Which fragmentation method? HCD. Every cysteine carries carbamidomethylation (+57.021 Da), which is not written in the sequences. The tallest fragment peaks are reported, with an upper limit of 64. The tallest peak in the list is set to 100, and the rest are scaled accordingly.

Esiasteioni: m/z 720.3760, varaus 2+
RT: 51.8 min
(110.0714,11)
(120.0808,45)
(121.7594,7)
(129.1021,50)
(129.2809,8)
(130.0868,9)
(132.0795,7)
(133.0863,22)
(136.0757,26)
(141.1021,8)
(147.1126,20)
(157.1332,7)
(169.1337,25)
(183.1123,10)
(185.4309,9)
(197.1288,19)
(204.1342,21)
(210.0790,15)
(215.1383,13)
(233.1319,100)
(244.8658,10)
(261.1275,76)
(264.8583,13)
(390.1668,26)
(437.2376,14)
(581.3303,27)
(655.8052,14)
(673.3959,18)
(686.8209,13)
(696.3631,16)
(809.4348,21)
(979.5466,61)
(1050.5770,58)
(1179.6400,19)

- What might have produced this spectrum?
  {"M(+15.99)LEAGILDTYLGK": "99%"}

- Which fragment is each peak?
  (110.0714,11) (unassigned)
(120.0808,45) (unassigned)
(121.7594,7) (unassigned)
(129.1021,50) (y(1)-H2O)
(129.2809,8) (unassigned)
(130.0868,9) (y(1)-NH3)
(132.0795,7) (unassigned)
(133.0863,22) (unassigned)
(136.0757,26) (Imm-Y)
(141.1021,8) (unassigned)
(147.1126,20) (y(1))
(157.1332,7) (unassigned)
(169.1337,25) (unassigned)
(183.1123,10) (unassigned)
(185.4309,9) (unassigned)
(197.1288,19) (b(2)-CH4SO)
(204.1342,21) (y(2))
(210.0790,15) (unassigned)
(215.1383,13) (unassigned)
(233.1319,100) (a(2))
(244.8658,10) (unassigned)
(261.1275,76) (b(2))
(264.8583,13) (unassigned)
(390.1668,26) (b(3))
(437.2376,14) (unassigned)
(581.3303,27) (y(5))
(655.8052,14) (unassigned)
(673.3959,18) (unassigned)
(686.8209,13) (unassigned)
(696.3631,16) (y(6))
(809.4348,21) (y(7))
(979.5466,61) (y(9))
(1050.5770,58) (y(10))
(1179.6400,19) (y(11))

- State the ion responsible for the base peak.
  m/z 233.1319 represents a(2), namely the first 2 residues (ML), charge 1+, minus CO.

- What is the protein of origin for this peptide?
  T-complex protein 1 subunit theta (CCT8, P50990), residues 492 to 504.